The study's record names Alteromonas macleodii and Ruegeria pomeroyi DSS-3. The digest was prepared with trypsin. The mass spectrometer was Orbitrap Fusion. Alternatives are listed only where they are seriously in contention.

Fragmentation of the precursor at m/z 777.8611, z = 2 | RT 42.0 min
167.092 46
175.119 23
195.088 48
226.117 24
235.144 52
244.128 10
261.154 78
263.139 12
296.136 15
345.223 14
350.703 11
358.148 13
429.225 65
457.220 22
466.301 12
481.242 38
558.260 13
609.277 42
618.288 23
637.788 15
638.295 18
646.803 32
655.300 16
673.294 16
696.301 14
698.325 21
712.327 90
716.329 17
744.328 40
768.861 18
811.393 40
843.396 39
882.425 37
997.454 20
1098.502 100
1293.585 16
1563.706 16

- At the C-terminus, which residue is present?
  Lysine, K.

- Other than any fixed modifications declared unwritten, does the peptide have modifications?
  No modifications to list.

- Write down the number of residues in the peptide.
  The peptide has 15 residues.

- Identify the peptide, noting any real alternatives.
  VYGHTDAVGSSGYNK
Match probability: 0.99

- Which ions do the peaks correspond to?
  int(GH-CO) = 167.092, int(GH) = 195.088, a2 = 235.144, y2-NH3 = 244.128, y2 = 261.154, b2 = 263.139, int(GHT) = 296.136, int(YGH) = 358.148, a4 = 429.225, b4 = 457.220, y4 = 481.242, b5 = 558.260, y12-H2O++ = 609.277, y12++ = 618.288, y13-H2O++ = 637.788, y13-NH3++ = 638.295, y13++ = 646.803, y6 = 655.300, b6 = 673.294, b14-NH3++ = 696.301, y7 = 712.327, a7 = 716.329, b7 = 744.328, precursor-H2O++ = 768.861, y8 = 811.393, b8 = 843.396, y9 = 882.425, y10 = 997.454, y11 = 1098.502